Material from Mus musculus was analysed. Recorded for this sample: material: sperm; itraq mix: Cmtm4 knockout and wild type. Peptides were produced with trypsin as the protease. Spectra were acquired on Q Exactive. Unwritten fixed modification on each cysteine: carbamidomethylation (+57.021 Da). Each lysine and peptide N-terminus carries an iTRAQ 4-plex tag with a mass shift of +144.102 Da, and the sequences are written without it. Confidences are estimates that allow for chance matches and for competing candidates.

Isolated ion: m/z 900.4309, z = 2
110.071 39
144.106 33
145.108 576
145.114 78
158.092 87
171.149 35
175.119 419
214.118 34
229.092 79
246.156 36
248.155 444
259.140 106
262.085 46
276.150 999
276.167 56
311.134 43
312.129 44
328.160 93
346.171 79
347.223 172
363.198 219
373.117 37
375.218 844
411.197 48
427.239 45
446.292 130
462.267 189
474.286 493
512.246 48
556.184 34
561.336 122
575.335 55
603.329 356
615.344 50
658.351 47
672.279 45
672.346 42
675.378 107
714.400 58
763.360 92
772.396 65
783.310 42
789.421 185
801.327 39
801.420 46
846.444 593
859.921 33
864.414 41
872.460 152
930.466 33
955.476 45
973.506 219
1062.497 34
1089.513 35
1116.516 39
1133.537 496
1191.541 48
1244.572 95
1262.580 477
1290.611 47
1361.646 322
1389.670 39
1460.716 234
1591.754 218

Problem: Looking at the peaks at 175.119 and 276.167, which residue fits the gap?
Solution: The spacing comes out at 101.048. That corresponds to threonine (T), residue mass 101.048.

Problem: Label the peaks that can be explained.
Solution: b1 = 276.150; b2 = 375.218; cleaved tag = 145.108; y10-CH4SO = 1133.537; b3 = 474.286; y11-CH4SO = 1262.580; a1 = 248.155; y1 = 175.119; b4 = 603.329; y12-CH4SO = 1361.646; y13-CH4SO = 1460.716; y3 = 363.198; y9-CH4SO = 973.506; y4 = 462.267; y7 = 789.421; a2 = 347.223; y8-CH4SO = 872.460; a3 = 446.292; y5 = 561.336; y6 = 675.378; y2-NH3 = 259.140; internal NNV = 328.160; b5 = 763.360; y1-NH3 = 158.092; internal NN = 229.092; y3-NH3 = 346.171; y7-NH3 = 772.396; y2 = 276.167; a4 = 575.335; y6-NH3 = 658.351; internal CT = 262.085; b6 = 864.414; internal NV = 214.118

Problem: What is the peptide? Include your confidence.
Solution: MVVECTM(ox)NNVVSTR
ID confidence: confident, 99%

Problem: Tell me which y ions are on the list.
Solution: y1, y2, y3, y4, y5, y6 and y7.

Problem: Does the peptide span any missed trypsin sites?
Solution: No.